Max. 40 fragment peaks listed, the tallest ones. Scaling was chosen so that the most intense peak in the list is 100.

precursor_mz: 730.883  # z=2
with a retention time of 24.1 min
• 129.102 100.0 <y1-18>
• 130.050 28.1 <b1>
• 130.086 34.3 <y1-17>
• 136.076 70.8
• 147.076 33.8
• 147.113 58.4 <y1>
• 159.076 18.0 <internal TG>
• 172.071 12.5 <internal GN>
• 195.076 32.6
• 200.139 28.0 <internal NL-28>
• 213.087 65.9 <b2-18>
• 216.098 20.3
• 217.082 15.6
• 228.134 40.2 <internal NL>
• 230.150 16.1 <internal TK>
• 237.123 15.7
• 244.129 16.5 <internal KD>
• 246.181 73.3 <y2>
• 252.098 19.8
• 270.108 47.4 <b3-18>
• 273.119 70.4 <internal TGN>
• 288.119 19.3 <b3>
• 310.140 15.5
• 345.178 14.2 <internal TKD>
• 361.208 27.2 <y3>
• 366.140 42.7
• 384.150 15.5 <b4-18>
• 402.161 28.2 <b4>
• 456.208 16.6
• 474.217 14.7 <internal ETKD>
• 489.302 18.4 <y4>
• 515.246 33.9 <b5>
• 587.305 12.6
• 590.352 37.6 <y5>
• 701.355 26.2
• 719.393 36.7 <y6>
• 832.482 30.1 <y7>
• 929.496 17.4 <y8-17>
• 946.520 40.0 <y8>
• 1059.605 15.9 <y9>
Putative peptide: [Acetyl]-STGNLNIETKDVK
How sure: 99%
Alternative assignments: none
Formula: C61H105N17O24 | Calculated mass: 1459.7518 Da | Backbone bonds with an ion: 11 of 12 | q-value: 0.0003

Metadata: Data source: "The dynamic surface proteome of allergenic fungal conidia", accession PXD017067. Sample conditions: organism: Alternaria alternata; material: resting conidia. The proteins had been digested by trypsin. Acquisition instrument: Q Exactive.